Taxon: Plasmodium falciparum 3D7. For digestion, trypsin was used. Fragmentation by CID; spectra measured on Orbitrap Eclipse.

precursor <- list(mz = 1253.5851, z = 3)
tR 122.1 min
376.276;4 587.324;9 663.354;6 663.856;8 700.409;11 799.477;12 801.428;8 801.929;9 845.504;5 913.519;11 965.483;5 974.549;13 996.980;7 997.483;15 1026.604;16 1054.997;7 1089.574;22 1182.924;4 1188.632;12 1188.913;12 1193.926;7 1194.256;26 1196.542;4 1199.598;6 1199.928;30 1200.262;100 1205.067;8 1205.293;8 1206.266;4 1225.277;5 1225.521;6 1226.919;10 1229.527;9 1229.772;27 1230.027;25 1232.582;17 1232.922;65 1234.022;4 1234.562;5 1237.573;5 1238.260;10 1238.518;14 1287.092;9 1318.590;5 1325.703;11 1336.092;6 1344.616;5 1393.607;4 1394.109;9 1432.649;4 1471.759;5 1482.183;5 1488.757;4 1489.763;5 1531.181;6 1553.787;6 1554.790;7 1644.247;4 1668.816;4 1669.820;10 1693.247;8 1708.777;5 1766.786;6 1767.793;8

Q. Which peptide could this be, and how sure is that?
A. [+229.1629]-DIEIVNLGEEET[+79.9663]DM[+15.9949]EDLYHVDEQNNLK[+229.1629] (very high)

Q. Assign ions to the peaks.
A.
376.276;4 [y1] 587.324;9 [b3] 663.354;6 [y9 2+] 663.856;8 [y9 2+ iso1] 700.409;11 [b4] 799.477;12 [b5] 801.428;8 [y11 2+] 801.929;9 [y11 2+ iso1] 845.504;5 [y5] 913.519;11 [b6] 965.483;5 [?] 974.549;13 [y6] 996.980;7 [y14 2+] 997.483;15 [y14 2+ iso1] 1026.604;16 [b7] 1054.997;7 [?] 1089.574;22 [y7] 1182.924;4 [?] 1188.632;12 [y8] 1188.913;12 [?] 1193.926;7 [?] 1194.256;26 [?] 1196.542;4 [?] 1199.598;6 [?] 1199.928;30 [?] 1200.262;100 [?] 1205.067;8 [?] 1205.293;8 [?] 1206.266;4 [?] 1225.277;5 [?] 1225.521;6 [?] 1226.919;10 [?] 1229.527;9 [?] 1229.772;27 [?] 1230.027;25 [?] 1232.582;17 [?] 1232.922;65 [?] 1234.022;4 [?] 1234.562;5 [?] 1237.573;5 [?] 1238.260;10 [?] 1238.518;14 [?] 1287.092;9 [?] 1318.590;5 [?] 1325.703;11 [y9] 1336.092;6 [?] 1344.616;5 [?] 1393.607;4 [?] 1394.109;9 [?] 1432.649;4 [?] 1471.759;5 [?] 1482.183;5 [?] 1488.757;4 [y10] 1489.763;5 [y10 iso1] 1531.181;6 [?] 1553.787;6 [b12-H3PO4] 1554.790;7 [b12-H3PO4 iso1] 1644.247;4 [?] 1668.816;4 [b13-H3PO4] 1669.820;10 [?] 1693.247;8 [?] 1708.777;5 [?] 1766.786;6 [b13] 1767.793;8 [b13 iso1]

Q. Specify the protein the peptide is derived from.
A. Uncharacterized protein (PF3D7_1454200, Q8IKT7), residues 610 to 636.

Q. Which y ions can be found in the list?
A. y1, y5, y6, y7, y8, y9, y10, y11 and y14.

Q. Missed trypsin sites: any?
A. There are none.